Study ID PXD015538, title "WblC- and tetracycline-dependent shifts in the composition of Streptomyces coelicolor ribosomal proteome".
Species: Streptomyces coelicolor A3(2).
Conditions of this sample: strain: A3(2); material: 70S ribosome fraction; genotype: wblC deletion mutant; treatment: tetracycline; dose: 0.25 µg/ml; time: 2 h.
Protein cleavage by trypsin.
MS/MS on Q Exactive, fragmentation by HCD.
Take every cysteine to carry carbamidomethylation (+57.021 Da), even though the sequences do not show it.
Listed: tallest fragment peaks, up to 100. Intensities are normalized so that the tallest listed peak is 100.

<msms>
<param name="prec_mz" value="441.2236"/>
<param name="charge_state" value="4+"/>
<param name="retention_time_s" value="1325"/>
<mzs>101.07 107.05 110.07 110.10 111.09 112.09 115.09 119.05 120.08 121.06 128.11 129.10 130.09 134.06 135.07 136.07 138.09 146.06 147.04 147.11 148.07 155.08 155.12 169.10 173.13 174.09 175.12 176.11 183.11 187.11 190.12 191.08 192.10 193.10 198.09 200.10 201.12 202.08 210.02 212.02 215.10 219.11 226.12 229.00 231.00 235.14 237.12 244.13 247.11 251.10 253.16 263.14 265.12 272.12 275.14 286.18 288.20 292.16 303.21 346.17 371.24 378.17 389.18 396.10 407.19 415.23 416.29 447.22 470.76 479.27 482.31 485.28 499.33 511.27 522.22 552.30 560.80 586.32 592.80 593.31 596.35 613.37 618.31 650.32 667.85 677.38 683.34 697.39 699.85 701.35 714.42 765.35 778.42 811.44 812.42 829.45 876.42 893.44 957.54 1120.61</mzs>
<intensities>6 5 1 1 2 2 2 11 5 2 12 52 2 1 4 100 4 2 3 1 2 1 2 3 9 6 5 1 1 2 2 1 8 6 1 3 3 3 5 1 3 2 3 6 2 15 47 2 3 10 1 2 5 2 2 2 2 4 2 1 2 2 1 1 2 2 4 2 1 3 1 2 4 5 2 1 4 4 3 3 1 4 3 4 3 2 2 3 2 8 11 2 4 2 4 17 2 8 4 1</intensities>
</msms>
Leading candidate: VTYVDYKDTNM(ox)LRK (prob. 99%)
Molecular formula: C77H124N20O25S
Monoisotopic mass: 1760.8767 Da
Matched intensity: 51%
From protein: Small ribosomal subunit protein bS18A (rpsR1, P66470)
Location: 21-34
Interpreted peaks: 112.09 -> R-17 immonium; 129.10 -> y1-18; 130.09 -> y1-17; 136.07 -> Y immonium; 147.11 -> y1; 173.13 -> a2; 183.11 -> b2-18; 201.12 -> b2; 286.18 -> y2-17; 303.21 -> y2; 346.17 -> b3-18; 378.17 -> internal-YVD; 407.19 -> internal-DYK; 415.23 -> y7-64^2+; 416.29 -> y3; 447.22 -> y7^2+; 479.27 -> y8-64^2+; 499.33 -> y4-64; 511.27 -> y8^2+; 522.22 -> internal-DYKD; 560.80 -> y9-64^2+; 592.80 -> y9^2+; 593.31 -> y9^2+ iso1; 613.37 -> y5-64; 618.31 -> y10-64^2+; 650.32 -> y10^2+; 667.85 -> y11-64^2+; 699.85 -> y11^2+; 714.42 -> y6-64; 778.42 -> y6; 829.45 -> y7-64; 876.42 -> y7-17; 893.44 -> y7; 957.54 -> y8-64; 1120.61 -> y9-64